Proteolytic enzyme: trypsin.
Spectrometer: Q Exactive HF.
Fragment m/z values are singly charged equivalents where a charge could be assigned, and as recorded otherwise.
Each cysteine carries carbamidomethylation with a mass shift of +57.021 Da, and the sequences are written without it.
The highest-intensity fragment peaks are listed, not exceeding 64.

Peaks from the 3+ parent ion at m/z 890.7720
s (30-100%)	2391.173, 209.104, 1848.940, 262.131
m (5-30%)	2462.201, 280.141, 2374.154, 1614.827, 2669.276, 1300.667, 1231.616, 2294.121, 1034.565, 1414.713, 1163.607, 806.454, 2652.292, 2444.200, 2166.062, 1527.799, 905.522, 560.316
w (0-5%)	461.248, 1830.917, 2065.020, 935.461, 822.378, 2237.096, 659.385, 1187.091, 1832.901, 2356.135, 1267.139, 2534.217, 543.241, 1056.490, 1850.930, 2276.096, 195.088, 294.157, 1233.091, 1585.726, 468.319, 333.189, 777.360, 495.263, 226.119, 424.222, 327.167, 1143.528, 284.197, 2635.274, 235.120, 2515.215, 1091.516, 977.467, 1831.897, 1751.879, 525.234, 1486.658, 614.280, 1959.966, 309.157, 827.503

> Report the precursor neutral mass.
From (m/z − 1.00728) × 3 we get 2669.294 Da.

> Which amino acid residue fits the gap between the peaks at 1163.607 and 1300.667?
A gap of 137.060 fits histidine (H), residue mass 137.059.

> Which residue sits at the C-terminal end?
It is arginine (R).

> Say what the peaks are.
209.104 [b2]; 226.119 [internal APG]; 235.120 [internal PH]; 262.131 [b3-H2O]; 280.141 [b3]; 327.167 [internal PGAT]; 333.189 [y3]; 461.248 [y4]; 543.241 [internal PGATSE]; 560.316 [y5]; 659.385 [y6]; 806.454 [y7]; 822.378 [b9]; 905.522 [y8]; 1034.565 [y9]; 1056.490 [b11]; 1143.528 [b12]; 1163.607 [y10]; 1187.091 [y22-H2O 2+]; 1231.616 [y23 2+]; 1267.139 [y24 2+]; 1300.667 [y11]; 1414.713 [y12]; 1527.799 [y13]; 1614.827 [y14]; 1751.879 [y15]; 1830.917 [y16-H2O]; 1831.897 [y16-NH3]; 1832.901 [y16-NH3 13C]; 1848.940 [y16]; 1959.966 [y17-H2O]; 2065.020 [y18]; 2166.062 [y19]; 2237.096 [y20]; 2276.096 [y21-H2O]; 2294.121 [y21]; 2374.154 [y22-NH3]; 2391.173 [y22]; 2444.200 [y23-H2O]; 2462.201 [y23]

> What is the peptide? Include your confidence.
HAAPGATSEPHSLNHEEVFVVQTGR
Conf.: very high, 99%